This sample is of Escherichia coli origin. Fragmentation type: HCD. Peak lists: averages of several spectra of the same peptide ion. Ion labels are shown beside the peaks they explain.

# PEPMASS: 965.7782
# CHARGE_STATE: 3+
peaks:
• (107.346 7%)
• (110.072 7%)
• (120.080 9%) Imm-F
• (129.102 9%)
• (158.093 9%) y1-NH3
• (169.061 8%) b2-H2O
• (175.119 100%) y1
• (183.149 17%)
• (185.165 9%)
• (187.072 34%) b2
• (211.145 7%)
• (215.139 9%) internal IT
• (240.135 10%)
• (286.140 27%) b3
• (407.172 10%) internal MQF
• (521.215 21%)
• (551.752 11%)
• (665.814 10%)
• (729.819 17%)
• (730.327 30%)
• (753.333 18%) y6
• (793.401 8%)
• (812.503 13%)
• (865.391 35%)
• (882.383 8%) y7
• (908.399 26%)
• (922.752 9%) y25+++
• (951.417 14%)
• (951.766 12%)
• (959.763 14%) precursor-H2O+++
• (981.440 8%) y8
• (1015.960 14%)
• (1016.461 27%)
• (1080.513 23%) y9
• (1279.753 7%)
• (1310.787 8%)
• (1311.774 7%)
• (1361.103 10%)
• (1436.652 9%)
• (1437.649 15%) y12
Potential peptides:
  EGVITVED(+43.99)GTGLQDELDVVEGMQFDR - 90%
Modifications: carboxylation on D8 | Formula: C121H191N31O49S | Backbone bonds with an ion: 9 of 25 | Species: Escherichia coli | Order taken from the database: I4-D14, E15-D17, G21-D25